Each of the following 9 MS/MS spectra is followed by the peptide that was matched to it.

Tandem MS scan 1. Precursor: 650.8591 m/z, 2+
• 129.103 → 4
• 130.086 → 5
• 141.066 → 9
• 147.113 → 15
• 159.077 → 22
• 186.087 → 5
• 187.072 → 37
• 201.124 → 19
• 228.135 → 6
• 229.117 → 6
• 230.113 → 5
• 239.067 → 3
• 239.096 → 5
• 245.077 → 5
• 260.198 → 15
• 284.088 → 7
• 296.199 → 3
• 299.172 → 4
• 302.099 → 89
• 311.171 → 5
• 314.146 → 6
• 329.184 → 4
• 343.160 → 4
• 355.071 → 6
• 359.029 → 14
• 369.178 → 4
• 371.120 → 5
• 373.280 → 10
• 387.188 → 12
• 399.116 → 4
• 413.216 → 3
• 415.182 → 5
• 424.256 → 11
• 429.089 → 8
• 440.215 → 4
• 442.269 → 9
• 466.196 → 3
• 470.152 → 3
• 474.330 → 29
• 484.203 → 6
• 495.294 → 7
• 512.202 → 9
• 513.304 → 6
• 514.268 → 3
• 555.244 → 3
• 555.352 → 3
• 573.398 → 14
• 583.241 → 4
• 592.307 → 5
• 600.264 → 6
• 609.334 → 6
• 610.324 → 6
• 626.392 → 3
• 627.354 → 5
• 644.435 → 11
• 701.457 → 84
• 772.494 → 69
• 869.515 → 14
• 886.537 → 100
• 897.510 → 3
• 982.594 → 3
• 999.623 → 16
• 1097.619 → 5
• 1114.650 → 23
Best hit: GEDLNAGAVTLIK
Conf.: 0.99
Other candidates: none
Protein: Probable isoaspartyl peptidase/L-asparaginase GA20639 isoform X1 (LOC113491893, A0A7E5V9E1)
Precursor neutral mass: 1299.704 Da
Order not fixed by the main ion series: G1-E2
Matched peaks: 129.103 (y1-H2O) | 130.086 (y1-NH3) | 147.113 (y1) | 159.077 (a2) | 186.087 (int. NA) | 187.072 (b2) | 201.124 (int. VT) | 228.135 (int. LN) | 229.117 (int. DL) | 245.077 (int. ED) | 260.198 (y2) | 284.088 (b3-H2O) | 299.172 (int. LNA) | 302.099 (b3) | 314.146 (int. NAGA) | 329.184 (int. GAVT) | 343.160 (int. DLN) | 373.280 (y3) | 387.188 (a4) | 415.182 (b4) | 474.330 (y4) | 512.202 (b5-NH3) | 573.398 (y5) | 583.241 (b6-NH3) | 600.264 (b6) | 644.435 (y6) | 701.457 (y7) | 772.494 (y8) | 869.515 (y9-NH3) | 886.537 (y9) | 982.594 (y10-NH3) | 999.623 (y10) | 1097.619 (y11-NH3) | 1114.650 (y11)

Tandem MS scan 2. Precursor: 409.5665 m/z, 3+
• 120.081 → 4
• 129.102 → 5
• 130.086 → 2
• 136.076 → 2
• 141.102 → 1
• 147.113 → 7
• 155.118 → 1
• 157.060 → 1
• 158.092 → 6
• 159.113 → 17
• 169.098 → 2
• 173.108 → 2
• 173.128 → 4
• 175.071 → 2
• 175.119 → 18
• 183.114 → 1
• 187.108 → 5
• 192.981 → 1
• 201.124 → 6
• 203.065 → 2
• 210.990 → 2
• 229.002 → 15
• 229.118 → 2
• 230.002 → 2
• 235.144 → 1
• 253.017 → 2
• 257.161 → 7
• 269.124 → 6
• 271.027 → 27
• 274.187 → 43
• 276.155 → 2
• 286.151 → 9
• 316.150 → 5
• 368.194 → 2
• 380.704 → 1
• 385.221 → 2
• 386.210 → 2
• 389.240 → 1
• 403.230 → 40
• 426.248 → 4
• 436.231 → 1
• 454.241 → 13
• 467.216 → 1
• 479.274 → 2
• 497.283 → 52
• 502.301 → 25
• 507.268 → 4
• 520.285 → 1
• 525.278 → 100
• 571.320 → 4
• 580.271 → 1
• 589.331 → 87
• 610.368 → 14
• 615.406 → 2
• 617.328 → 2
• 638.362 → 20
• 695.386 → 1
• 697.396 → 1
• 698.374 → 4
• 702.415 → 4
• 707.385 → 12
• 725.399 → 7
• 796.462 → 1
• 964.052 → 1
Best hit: ERPAAISVEVR
Conf.: 0.99
Other candidates: none
Precursor neutral mass: 1225.678 Da
Order not fixed by the main ion series: E1-R2, P3-A4
Matched peaks: 141.102 (int. PA-CO) | 158.092 (y1-NH3) | 159.113 (int. SV-CO) | 169.098 (int. PA) | 173.128 (int. IS-CO) | 175.119 (y1) | 183.114 (int. IS-H2O) | 187.108 (int. SV) | 201.124 (int. IS) | 229.118 (int. VE) | 257.161 (y2-NH3) | 269.124 (b2-NH3) | 274.187 (y2) | 286.151 (b2) | 316.150 (int. SVE) | 385.221 (y3-H2O) | 403.230 (y3) | 426.248 (a4) | 436.231 (b4-H2O) | 454.241 (b4) | 497.283 (a5) | 502.301 (y4) | 507.268 (b5-H2O) | 525.278 (b5) | 571.320 (y5-H2O) | 589.331 (y5) | 610.368 (a6) | 638.362 (b6) | 697.396 (a7) | 702.415 (y6) | 707.385 (b7-H2O) | 725.399 (b7)

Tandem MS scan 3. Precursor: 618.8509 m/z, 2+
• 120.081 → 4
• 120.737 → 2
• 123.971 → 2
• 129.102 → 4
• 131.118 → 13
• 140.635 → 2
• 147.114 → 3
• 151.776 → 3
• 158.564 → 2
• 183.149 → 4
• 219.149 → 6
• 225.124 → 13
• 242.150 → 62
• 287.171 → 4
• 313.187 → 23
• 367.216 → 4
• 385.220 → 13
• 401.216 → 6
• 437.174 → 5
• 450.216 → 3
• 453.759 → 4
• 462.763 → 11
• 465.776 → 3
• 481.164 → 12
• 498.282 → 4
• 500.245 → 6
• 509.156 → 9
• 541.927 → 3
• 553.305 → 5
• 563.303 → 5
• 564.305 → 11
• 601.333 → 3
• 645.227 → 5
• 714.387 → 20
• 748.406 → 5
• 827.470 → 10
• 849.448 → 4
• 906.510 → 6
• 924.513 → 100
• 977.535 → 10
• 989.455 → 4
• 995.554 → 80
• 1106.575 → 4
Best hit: IQAPLTIDHTK
Conf.: 0.99
Other candidates: none
Protein: Serine/arginine repetitive matrix protein 2-like (LOC113508830, A0A7E5X5N9)
Precursor neutral mass: 1235.687 Da
Order not fixed by the main ion series: I1-Q2, T6-I7, H9-T10
Matched peaks: 129.102 (y1-H2O) | 147.114 (y1) | 225.124 (b2-NH3) | 242.150 (b2) | 313.187 (b3) | 385.220 (y3) | 453.759 (y8-H2O++) | 462.763 (y8++) | 498.282 (y9++) | 500.245 (y4) | 553.305 (y10-H2O++) | 714.387 (y6) | 827.470 (y7) | 906.510 (y8-H2O) | 924.513 (y8) | 977.535 (y9-H2O) | 995.554 (y9) | 1106.575 (y10-NH3)

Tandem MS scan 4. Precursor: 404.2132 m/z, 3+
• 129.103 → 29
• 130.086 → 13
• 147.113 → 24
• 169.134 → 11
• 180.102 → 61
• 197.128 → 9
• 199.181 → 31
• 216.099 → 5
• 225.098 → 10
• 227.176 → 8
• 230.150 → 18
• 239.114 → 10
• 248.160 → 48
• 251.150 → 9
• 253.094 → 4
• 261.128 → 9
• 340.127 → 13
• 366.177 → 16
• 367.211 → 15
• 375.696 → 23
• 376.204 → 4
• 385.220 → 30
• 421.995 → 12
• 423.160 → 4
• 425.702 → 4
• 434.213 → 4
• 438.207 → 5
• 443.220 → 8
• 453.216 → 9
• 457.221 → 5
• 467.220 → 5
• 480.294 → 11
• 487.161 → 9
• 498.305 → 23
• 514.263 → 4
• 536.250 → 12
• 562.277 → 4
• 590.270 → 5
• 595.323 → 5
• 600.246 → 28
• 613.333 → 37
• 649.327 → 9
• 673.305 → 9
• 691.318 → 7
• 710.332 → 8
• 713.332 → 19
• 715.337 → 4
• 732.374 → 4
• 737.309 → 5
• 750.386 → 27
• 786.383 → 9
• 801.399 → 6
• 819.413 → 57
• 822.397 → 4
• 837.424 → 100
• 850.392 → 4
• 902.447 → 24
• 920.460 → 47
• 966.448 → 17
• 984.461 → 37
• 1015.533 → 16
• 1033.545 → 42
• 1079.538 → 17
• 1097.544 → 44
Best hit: ILM[Oxidation]SHDIHTK
Conf.: 0.99
Other candidates: none
Precursor neutral mass: 1209.618 Da
Order not fixed by the main ion series: none
Matched peaks: 129.103 (y1-H2O) | 130.086 (y1-NH3) | 147.113 (y1) | 199.181 (a2) | 225.098 (int. SH) | 227.176 (b2) | 230.150 (y2-H2O) | 239.114 (int. HT) | 248.160 (y2) | 251.150 (int. IH) | 253.094 (int. HD) | 261.128 (int. LM[Oxidation]) | 340.127 (int. SHD) | 366.177 (int. HDI) | 367.211 (y3-H2O) | 375.696 (y6++) | 385.220 (y3) | 480.294 (y4-H2O) | 487.161 (int. M[Oxidation]SHD) | 498.305 (y4) | 595.323 (y5-H2O) | 613.333 (y5) | 649.327 (b6-CH4SO) | 713.332 (b6) | 732.374 (y6-H2O) | 750.386 (y6) | 819.413 (y7-H2O) | 837.424 (y7) | 920.460 (y8-CH4SO) | 966.448 (y8-H2O) | 984.461 (y8) | 1033.545 (y9-CH4SO) | 1079.538 (y9-H2O) | 1097.544 (y9)

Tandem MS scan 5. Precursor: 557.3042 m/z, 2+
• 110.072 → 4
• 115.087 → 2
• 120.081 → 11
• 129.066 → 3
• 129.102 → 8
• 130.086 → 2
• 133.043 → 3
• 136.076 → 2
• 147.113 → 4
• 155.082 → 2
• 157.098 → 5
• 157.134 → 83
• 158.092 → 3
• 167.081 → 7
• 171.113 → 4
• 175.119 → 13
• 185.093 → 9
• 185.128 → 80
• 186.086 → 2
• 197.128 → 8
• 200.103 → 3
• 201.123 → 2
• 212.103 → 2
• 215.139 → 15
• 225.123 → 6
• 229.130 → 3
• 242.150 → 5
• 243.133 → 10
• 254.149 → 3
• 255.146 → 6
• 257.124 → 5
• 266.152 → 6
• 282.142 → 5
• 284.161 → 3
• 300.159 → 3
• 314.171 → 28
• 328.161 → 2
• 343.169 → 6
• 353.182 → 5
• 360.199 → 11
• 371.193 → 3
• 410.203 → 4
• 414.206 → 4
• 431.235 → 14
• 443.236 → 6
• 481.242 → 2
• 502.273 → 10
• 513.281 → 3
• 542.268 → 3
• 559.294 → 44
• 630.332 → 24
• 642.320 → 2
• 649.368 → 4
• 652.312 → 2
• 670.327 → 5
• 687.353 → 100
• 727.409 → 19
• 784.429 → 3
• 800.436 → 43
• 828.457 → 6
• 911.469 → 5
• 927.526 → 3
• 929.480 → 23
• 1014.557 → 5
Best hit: ALELGAGAAGGAR
Conf.: 0.99
Other candidates: none
Precursor neutral mass: 1112.594 Da
Order not fixed by the main ion series: A1-L2, G10-A12
Matched peaks: 129.066 (int. GA) | 157.134 (a2) | 158.092 (y1-NH3) | 171.113 (int. LG) | 175.119 (y1) | 185.128 (b2) | 186.086 (int. GAG) | 200.103 (int. AGA) | 215.139 (int. LE-CO) | 225.123 (int. LE-H2O) | 229.130 (y2-NH3) | 242.150 (int. LGA) | 243.133 (int. LE) | 257.124 (int. GAGA) | 314.171 (b3) | 343.169 (y4-NH3) | 360.199 (y4) | 371.193 (int. ELGA) | 414.206 (y5-NH3) | 431.235 (y5) | 502.273 (y6) | 542.268 (y7-NH3) | 559.294 (y7) | 630.332 (y8) | 670.327 (y9-NH3) | 687.353 (y9) | 800.436 (y10) | 911.469 (y11-H2O) | 929.480 (y11)

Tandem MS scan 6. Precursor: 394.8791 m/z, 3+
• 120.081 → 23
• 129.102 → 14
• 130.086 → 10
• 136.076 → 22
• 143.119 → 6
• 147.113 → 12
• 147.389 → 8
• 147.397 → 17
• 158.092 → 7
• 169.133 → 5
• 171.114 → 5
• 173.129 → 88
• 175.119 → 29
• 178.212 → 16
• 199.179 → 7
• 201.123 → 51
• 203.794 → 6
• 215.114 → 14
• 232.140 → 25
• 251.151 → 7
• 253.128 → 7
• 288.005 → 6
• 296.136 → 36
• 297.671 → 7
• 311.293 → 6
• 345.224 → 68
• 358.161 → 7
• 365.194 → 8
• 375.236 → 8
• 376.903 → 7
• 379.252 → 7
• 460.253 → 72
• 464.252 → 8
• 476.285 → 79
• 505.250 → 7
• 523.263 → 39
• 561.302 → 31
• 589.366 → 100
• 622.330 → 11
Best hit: TGHLNVTDLGR
Conf.: 0.99
Other candidates: none
Protein: U5 small nuclear ribonucleoprotein 200 kDa helicase (LOC113499178, A0A7E5W540)
Precursor neutral mass: 1181.615 Da
Order not fixed by the main ion series: T1-H3, L4-N5
Matched peaks: 158.092 (y1-NH3) | 175.119 (y1) | 215.114 (y2-NH3) | 232.140 (y2) | 253.128 (b5-H2O++) | 296.136 (b3) | 345.224 (y3) | 365.194 (int. HLN) | 460.253 (y4) | 505.250 (b5-H2O) | 523.263 (b5) | 561.302 (y5) | 622.330 (b6)

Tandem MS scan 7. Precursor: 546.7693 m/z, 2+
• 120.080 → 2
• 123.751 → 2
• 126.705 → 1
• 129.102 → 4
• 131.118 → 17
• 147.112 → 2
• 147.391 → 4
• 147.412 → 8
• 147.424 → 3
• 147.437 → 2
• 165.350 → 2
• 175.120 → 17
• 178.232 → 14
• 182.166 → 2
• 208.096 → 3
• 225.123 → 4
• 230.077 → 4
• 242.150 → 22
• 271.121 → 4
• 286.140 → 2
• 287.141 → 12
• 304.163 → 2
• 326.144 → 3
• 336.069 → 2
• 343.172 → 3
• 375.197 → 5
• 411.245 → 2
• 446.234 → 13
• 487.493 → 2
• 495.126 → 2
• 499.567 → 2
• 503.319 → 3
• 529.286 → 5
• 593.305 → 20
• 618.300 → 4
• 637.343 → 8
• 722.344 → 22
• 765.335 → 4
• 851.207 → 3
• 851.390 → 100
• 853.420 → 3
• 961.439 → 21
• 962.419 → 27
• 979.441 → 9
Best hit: LQEEFAAER
Conf.: 0.99
Other candidates: none
Protein: Uncharacterized protein LOC113504141 (LOC113504141, A0A7E5WN33)
Precursor neutral mass: 1091.524 Da
Order not fixed by the main ion series: none
Matched peaks: 120.080 (imm F) | 175.120 (y1) | 225.123 (b2-NH3) | 242.150 (b2) | 304.163 (y2) | 375.197 (y3) | 446.234 (y4) | 593.305 (y5) | 722.344 (y6) | 851.390 (y7) | 961.439 (y8-H2O) | 962.419 (y8-NH3) | 979.441 (y8)

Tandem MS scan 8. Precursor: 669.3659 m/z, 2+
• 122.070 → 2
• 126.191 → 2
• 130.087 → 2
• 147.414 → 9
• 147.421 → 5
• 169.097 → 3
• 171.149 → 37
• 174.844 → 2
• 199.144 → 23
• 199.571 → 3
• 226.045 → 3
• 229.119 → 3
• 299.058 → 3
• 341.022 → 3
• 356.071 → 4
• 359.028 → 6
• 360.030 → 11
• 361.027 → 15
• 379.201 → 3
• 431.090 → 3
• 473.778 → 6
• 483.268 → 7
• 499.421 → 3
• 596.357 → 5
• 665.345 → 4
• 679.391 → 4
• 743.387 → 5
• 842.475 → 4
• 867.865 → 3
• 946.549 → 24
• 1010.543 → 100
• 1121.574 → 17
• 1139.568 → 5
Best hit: VVEPAVM[Oxidation]IHAGAK
Conf.: 0.90
Other candidates: none
Protein: hydroxyacylglutathione hydrolase (LOC113494704, A0A7E5VKU9)
Precursor neutral mass: 1336.717 Da
Order not fixed by the main ion series: P4-V6, H9-K13
Matched peaks: 130.087 (y1-NH3) | 169.097 (int. PA) | 171.149 (a2) | 199.144 (b2) | 229.119 (int. VE) | 483.268 (y5) | 596.357 (y6) | 665.345 (int. PAVM[Oxidation]IH) | 679.391 (y7-CH4SO) | 743.387 (y7) | 946.549 (y10-CH4SO) | 1010.543 (y10) | 1121.574 (y11-H2O)

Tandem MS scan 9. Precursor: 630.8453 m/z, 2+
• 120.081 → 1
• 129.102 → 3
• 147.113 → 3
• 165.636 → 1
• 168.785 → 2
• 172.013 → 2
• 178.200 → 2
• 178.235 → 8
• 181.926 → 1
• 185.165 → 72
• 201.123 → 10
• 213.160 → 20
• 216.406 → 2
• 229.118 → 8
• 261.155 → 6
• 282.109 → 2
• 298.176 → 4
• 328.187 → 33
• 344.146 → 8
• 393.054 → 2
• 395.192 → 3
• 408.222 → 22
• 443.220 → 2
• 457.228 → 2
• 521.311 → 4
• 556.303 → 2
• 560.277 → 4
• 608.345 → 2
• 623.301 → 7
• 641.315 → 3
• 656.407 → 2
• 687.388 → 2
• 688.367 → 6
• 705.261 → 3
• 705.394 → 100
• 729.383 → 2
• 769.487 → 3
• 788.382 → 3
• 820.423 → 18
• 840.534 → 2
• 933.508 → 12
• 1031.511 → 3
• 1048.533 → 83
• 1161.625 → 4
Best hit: VIDLDPSIFNK
Conf.: 0.99
Other candidates: none
Protein: rRNA methyltransferase 3, mitochondrial (LOC113504466, A0A7E5WP72)
Precursor neutral mass: 1259.676 Da
Order not fixed by the main ion series: none
Matched peaks: 120.081 (imm F) | 129.102 (y1-H2O) | 147.113 (y1) | 185.165 (a2) | 201.123 (int. SI) | 213.160 (b2) | 229.118 (int. ID) | 261.155 (y2) | 298.176 (int. PSI) | 328.187 (b3) | 344.146 (int. DLD) | 408.222 (y3) | 457.228 (int. IDLD) | 521.311 (y4) | 556.303 (b5) | 608.345 (y5) | 687.388 (y6-H2O) | 688.367 (y6-NH3) | 705.394 (y6) | 820.423 (y7) | 933.508 (y8) | 1031.511 (y9-NH3) | 1048.533 (y9) | 1161.625 (y10)

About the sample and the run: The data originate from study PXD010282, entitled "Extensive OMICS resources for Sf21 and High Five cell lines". The study covers Spodoptera frugiperda and Trichoplusia ni. The digesting enzyme was trypsin. These are deconvoluted peaks, so an ion of higher charge, the precursor included, can appear at its 1+ m/z.